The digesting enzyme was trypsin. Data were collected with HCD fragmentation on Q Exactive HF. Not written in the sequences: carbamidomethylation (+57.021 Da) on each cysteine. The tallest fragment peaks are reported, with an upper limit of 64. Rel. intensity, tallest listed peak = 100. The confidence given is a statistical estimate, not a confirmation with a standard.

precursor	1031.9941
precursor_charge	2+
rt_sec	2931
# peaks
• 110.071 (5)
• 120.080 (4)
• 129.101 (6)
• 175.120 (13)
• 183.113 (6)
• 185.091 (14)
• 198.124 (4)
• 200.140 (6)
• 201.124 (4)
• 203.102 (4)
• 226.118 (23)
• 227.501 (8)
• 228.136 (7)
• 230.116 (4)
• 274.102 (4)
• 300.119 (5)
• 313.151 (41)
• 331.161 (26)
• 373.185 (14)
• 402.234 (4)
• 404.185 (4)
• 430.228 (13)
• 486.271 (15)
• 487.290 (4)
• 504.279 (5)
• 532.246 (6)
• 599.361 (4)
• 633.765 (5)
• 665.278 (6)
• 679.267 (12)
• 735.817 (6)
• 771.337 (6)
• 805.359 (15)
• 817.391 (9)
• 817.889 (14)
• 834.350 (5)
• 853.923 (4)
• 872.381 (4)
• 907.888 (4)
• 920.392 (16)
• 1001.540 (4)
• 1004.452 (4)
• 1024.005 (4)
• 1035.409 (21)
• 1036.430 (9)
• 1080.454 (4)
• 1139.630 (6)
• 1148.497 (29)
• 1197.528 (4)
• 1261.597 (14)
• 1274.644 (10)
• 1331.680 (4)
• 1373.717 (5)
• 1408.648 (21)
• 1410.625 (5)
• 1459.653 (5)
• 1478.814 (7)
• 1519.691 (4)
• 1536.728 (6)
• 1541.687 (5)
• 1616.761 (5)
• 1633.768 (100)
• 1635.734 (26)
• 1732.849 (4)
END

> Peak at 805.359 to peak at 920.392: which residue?
Here the gap is 115.033, a match for aspartate (D) with its residue mass of 115.027.

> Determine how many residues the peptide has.
A total of 17 residues.

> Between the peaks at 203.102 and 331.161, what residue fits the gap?
A residue mass of 128.059, that of glutamine (Q), matches the observed gap of 128.059.

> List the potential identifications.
{"TTQVPQFILDDCIQNDR": "high"}

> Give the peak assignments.
- 175.120: y_1
- 404.185: y_3
- 532.246: y_4
- 805.359: y_6
- 920.392: y_7
- 1035.409: y_8
- 1148.497: y_9
- 1261.597: y_10
- 1408.648: y_11
- 1536.728: y_12
- 1633.768: y_13
- 817.391: y_13^2+
- 1732.849: y_14
- 203.102: b_2
- 331.161: b_3
- 430.228: b_4
- 1519.691: y_12-17
- 1616.761: y_13-17
- 185.091: b_2-18
- 313.151: b_3-18
- 402.234: a_4
- 198.124: internal PQ-28
- 200.140: internal QV-28
- 226.118: internal PQ
- 228.136: internal QV
- 373.185: internal PQF
- 486.271: internal PQFI
- 120.080: imm F
- 817.889: y_13^2+ isotope

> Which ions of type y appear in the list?
y1, y3, y4, y6, y7, y8, y9, y10, y11, y12, y13 and y14.